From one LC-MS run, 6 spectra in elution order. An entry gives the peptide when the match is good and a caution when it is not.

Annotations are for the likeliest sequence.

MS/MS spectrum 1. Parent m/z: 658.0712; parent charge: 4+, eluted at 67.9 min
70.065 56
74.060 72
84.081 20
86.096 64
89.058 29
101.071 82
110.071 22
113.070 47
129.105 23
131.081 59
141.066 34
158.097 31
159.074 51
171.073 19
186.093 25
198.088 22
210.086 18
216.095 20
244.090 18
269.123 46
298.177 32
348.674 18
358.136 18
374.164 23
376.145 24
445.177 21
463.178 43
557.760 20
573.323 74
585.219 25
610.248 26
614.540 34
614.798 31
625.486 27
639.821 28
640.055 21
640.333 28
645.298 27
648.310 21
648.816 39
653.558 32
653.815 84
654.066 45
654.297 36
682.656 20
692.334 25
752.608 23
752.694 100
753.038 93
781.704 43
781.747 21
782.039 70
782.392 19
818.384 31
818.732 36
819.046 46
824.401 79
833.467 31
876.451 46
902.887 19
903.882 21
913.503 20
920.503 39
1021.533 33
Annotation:
y_6+: 692.334
y_8+: 876.451
y_15++: 902.887
y_17+++: 682.656
y_19+++: 752.694
y_20+++: 781.704
y_21+++: 824.401
b_2+: 159.074
b_4+: 374.164
b_22+++: 819.046
b_2-H2O+: 141.066
b_3-H2O+: 269.123
a_2+: 131.081
precursor-H2O++++: 653.558
precursor-NH3++++: 653.815
P immonium: 70.065
T immonium: 74.060
K-NH3 immonium: 84.081
L/I immonium: 86.096
Q immonium: 101.071
H immonium: 110.071
precursor-NH3++++ iso1: 654.066
y_20+++ iso1: 782.039
Ranking:
* GTQSPIIKDENC[Carbamidomethyl]LC[Carbamidomethyl]HLATGDMLR | 0.90
Calculated monoisotopic mass: 2628.2458 Da
Precursor error: +3.7 ppm
Order not shown by the fragments: G1-T2, P5-I6, I7-K8, D9-H15, L16-A17, T18-L22

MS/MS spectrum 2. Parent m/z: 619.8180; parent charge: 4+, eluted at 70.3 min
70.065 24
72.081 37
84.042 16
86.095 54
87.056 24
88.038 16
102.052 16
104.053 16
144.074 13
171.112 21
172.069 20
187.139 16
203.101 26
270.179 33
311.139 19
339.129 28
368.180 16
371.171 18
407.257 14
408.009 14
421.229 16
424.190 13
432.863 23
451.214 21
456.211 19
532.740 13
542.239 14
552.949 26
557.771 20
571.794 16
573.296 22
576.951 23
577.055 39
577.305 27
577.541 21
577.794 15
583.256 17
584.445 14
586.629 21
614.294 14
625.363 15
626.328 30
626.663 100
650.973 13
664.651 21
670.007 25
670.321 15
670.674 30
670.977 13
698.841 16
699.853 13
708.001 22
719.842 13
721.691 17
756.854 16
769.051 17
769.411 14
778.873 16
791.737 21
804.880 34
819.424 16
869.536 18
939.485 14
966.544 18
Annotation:
y_5+: 625.363
y_8+: 966.544
y_17+++: 626.328
y_18+++: 670.007
y_21+++: 769.051
b_2+: 172.069
b_4-NH3+: 339.129
b_6-NH3+: 583.256
a_1+: 87.056
internal SHQA: 424.190
P immonium: 70.065
V immonium: 72.081
L/I immonium: 86.095
D immonium: 88.038
M immonium: 104.053
Ranking:
* NGPSLMPGGSHQAYLNVQDILHK | 0.60

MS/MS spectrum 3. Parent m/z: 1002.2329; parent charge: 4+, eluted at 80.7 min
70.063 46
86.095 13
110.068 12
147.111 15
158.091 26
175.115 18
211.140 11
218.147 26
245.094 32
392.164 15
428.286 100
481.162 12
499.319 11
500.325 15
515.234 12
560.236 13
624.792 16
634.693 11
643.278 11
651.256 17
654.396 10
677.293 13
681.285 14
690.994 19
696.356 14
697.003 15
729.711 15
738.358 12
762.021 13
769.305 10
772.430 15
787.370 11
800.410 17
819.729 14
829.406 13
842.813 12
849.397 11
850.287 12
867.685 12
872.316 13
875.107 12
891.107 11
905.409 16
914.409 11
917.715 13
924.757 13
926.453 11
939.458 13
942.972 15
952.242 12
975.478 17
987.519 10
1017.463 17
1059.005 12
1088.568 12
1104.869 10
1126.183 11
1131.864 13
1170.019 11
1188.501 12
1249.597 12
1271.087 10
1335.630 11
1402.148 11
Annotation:
y_1+: 147.111
y_2+: 218.147
y_4+: 428.286
y_5+: 499.319
y_7+: 772.430
y_9+: 987.519
y_10+: 1088.568
y_11++: 624.792
y_12+: 1335.630
b_6+: 677.293
b_22+++: 829.406
b_24+++: 891.107
internal PM[Oxidation]F: 392.164
P immonium: 70.063
L/I immonium: 86.095
H immonium: 110.068
Ranking:
* DAPM[Oxidation]FVVGVNEHEYKPELDIVSNASC[Carbamidomethyl]TTNC[Carbamidomethyl]LAPLAK | 0.90
Calculated monoisotopic mass: 4004.8958 Da
Precursor error: +1.7 ppm
Order not shown by the fragments: D1-V6, V7-S22, N23-A24, T28-N29, C30-L31, P33-L34

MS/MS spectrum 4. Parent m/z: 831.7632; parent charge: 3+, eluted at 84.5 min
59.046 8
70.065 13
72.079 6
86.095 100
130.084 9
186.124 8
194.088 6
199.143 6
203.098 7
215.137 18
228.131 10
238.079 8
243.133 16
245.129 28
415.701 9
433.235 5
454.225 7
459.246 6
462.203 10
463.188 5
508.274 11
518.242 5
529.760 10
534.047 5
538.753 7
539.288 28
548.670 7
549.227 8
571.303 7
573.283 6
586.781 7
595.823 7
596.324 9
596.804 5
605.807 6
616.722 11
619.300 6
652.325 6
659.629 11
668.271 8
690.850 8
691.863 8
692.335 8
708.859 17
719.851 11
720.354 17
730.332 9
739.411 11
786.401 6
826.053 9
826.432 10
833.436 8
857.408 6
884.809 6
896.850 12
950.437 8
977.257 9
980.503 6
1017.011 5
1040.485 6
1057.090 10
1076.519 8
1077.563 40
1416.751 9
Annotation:
y_5+: 433.235
y_7+: 619.300
y_8+: 720.354
y_9+: 833.436
y_10+: 980.503
y_11+: 1077.563
y_11++: 539.288
y_12++: 595.823
b_2+: 243.133
b_10+: 1076.519
y_1-NH3+: 130.084
y_20-H2O++: 1017.011
a_2+: 215.137
internal PF: 245.129
P immonium: 70.065
L/I immonium: 86.095
y_12++ iso1: 596.324
Ranking:
* IELSSTSQTEINLPFITADASGAK | 0.90
Calculated monoisotopic mass: 2492.2646 Da
Precursor error: +1.3 ppm
Order not shown by the fragments: I1-E2, L3-E10, I11-N12, A18-D19, A20-K24

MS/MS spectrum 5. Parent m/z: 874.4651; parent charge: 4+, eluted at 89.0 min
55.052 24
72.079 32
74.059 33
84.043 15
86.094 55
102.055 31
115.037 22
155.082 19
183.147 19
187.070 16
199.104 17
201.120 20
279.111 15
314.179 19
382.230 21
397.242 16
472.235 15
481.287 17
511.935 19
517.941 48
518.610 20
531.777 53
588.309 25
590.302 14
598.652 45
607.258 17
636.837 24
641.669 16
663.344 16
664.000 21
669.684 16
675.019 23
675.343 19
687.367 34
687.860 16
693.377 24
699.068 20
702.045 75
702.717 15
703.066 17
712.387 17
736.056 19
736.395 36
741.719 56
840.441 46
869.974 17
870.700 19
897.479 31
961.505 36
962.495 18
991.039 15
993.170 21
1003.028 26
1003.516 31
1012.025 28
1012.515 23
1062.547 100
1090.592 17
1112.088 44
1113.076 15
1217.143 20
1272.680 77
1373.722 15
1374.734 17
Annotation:
y_1++: 74.059
y_9+: 1062.547
y_9++: 531.777
y_10++: 588.309
y_11+: 1272.680
y_11++: 636.837
y_12+: 1373.722
y_12++: 687.367
b_4+: 481.287
b_7++: 382.230
b_13++: 712.387
b_15+++: 517.941
b_16++: 840.441
b_18++: 961.505
b_19++: 1012.025
b_19+++: 675.019
b_21++: 1112.088
b_21+++: 741.719
b_23++: 1217.143
y_4-NH3+: 472.235
b_19-H2O++: 1003.028
b_19-NH3++: 1003.516
precursor-H2O++++: 869.974
internal GP: 155.082
internal EG: 187.070
V immonium: 72.079
E-H2O immonium: 84.043
L/I immonium: 86.094
E immonium: 102.055
y_12+ iso1: 1374.734
Ranking:
* RQPVGPKPGFMVEGAQLETVTPIPYDVVNDLK | 0.90
Calculated monoisotopic mass: 3493.8279 Da
Precursor error: +1.0 ppm
Order not shown by the fragments: R1-V4, G5-K7, P8-E13, G14-A15, L17-E18, P24-L31

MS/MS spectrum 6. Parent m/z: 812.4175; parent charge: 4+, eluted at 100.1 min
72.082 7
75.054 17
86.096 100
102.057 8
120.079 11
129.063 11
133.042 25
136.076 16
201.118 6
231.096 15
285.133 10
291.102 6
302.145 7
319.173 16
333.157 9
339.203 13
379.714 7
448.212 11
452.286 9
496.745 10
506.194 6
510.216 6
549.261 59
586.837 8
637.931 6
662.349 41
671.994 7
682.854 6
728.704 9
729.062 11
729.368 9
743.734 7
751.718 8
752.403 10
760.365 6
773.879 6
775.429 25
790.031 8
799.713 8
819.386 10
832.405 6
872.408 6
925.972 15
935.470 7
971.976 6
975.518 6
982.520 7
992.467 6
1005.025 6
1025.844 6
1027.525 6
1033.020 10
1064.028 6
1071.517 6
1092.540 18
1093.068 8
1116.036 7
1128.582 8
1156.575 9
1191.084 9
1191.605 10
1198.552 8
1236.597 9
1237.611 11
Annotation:
y_3+: 319.173
y_4+: 448.212
y_5+: 549.261
y_6+: 662.349
y_7+: 775.429
y_8+: 935.470
y_9+: 992.467
y_9++: 496.745
b_4+: 339.203
b_5+: 452.286
b_17++: 925.972
b_18++: 982.520
b_20++: 1092.540
b_22++: 1156.575
b_23++: 1236.597
y_3-NH3+: 302.145
internal TE: 231.096
internal FH: 285.133
V immonium: 72.082
L/I immonium: 86.096
F immonium: 120.079
C(cam) immonium: 133.042
Y immonium: 136.076
Ranking:
* AGLPLQDLEFVQFHPTGIYGAGC[Carbamidomethyl]LITEGSR | 0.90
Calculated monoisotopic mass: 3245.6179 Da
Precursor error: +7.1 ppm
Order not shown by the fragments: A1-P4, Q6-G17, Y19-G20, G28-R30

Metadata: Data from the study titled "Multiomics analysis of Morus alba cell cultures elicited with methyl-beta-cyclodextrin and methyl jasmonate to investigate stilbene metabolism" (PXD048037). The biological source of the sample is Morus alba. Recorded for this sample: material: suspension culture cells; extract: total protein, phenol extraction, tryptic digest; time: 48 h. The proteins had been digested by trypsin. Fragmentation: CID; instrument: 6550 iFunnel Q-TOF LC/MS.